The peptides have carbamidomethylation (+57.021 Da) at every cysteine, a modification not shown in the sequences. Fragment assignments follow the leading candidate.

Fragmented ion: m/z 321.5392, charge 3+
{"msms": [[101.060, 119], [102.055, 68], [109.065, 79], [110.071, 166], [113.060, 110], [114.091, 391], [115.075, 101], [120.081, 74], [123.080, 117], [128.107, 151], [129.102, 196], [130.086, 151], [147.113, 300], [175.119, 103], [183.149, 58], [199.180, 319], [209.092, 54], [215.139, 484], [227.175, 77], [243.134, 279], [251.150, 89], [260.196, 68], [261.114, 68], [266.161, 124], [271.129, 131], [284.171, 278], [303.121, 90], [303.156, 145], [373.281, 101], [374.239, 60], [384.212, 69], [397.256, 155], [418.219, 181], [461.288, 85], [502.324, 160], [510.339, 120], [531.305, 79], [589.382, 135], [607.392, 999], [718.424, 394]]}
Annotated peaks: {"imm E": 102.055, "imm H": 110.071, "y1-18": 129.102, "y1-17": 130.086, "y1": 147.113, "a2": 199.180, "internal LE-28": 215.139, "b2": 227.175, "internal LE": 243.134, "internal LH": 251.150, "y2-18": 266.161, "y2": 284.171, "y3": 397.256, "internal PLLH": 461.288, "y4": 510.339, "y5": 607.392, "y6-18": 718.424}
Rank 1: ILEPLLHK (99%)
Error: -0.3 ppm
Intensity explained: 62%
Measured neutral mass: 961.596 Da
Order not fixed by the main ion series: none

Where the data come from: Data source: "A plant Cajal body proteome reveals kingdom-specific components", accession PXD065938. Source species: Nicotiana benthamiana. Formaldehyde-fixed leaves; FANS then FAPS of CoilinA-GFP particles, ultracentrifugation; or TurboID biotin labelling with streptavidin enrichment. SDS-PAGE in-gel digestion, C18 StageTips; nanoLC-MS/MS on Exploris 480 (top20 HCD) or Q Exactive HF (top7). The sample: material: leaf nuclear fractions and isolated Cajal bodies; extract: fluorescence-activated sorted nuclei and particles, crosslink reversed; method: label-free, Orbitrap Exploris 480, top20 HCD; pooled peak list. Digestion protease: trypsin. Where isotope peaks gave a fragment's charge, it was converted to its singly charged m/z.